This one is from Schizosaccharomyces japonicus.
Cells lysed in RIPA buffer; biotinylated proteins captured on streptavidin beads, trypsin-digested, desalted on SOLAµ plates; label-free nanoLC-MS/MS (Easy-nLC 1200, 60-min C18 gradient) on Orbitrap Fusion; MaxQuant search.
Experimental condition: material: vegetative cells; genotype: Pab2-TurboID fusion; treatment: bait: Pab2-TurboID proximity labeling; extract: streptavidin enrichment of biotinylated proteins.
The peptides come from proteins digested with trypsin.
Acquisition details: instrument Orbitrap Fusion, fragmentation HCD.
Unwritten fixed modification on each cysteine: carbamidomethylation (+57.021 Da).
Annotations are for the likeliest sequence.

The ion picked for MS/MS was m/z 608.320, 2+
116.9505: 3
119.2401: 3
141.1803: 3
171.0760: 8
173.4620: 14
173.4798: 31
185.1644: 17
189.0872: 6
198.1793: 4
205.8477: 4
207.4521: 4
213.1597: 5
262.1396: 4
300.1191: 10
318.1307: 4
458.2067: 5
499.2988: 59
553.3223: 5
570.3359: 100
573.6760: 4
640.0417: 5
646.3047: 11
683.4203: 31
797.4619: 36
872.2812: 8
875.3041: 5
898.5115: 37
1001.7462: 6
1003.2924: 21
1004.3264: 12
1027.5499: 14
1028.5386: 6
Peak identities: 171.0760: b2-H2O, 189.0872: b2, 300.1191: b3-H2O, 318.1307: b3, 499.2988: y4, 570.3359: y5, 646.3047: b6, 683.4203: y6, 797.4619: y7, 898.5115: y8, 1027.5499: y9
Suggested sequence: STETNIAPINR, 0.99
Intensity explained: 65%
Bonds covered: 6 of 10
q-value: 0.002
Taxon: Schizosaccharomyces japonicus
Observed mass: 1214.625 Da
Termini: one end was not made by the enzyme